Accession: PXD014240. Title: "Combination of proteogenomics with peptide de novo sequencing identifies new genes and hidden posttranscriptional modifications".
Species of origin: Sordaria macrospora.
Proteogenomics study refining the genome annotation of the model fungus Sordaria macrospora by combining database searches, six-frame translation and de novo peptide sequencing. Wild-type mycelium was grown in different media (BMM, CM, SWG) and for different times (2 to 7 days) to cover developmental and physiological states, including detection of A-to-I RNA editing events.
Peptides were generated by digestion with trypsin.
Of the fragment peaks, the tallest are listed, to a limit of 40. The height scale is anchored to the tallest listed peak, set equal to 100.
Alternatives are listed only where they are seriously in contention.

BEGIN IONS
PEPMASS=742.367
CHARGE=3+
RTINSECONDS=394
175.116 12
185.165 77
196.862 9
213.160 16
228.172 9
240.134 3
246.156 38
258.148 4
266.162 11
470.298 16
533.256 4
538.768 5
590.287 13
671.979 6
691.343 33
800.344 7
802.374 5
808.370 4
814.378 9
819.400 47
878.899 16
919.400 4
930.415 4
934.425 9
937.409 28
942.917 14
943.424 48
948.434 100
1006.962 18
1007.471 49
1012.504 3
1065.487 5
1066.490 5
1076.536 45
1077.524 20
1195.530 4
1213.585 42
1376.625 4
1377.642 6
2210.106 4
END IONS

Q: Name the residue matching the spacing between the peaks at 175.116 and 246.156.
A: With a residue mass of 71.037, alanine (A) matches the gap of 71.040.

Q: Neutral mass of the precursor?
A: That works out to 2224.079 Da: (m/z − 1.00728) × 3.

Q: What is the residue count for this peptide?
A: 18 amino acid residues.

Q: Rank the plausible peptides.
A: LVKEESYYHKEQTSQEAR (prob. 99%)

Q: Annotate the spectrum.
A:
y1 175.116
a2 185.165
b2 213.160
int(VK) 228.172
y2 246.156
int(HK) 266.162
b4 470.298
y9++ 538.768
y5 590.287
y6 691.343
y7-NH3 802.374
y7 819.400
y8-H2O 930.415
y15-NH3++ 934.425
y15++ 942.917
y8 948.434
y16++ 1006.962
b8 1012.504
y9 1076.536
y10 1213.585

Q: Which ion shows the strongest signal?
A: The identity of the m/z 948.434 peak is y8: the last 8 residues (EQTSQEAR), charge 1+.

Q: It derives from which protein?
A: Tubulin-specific chaperone A (SMACR_04584, A0A8S9A5S3), residues 17 to 34.

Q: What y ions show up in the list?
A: y1, y2, y5, y6, y7, y8, y9, y10, y15 and y16.

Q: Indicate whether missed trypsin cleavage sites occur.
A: 2: after K3 and K10.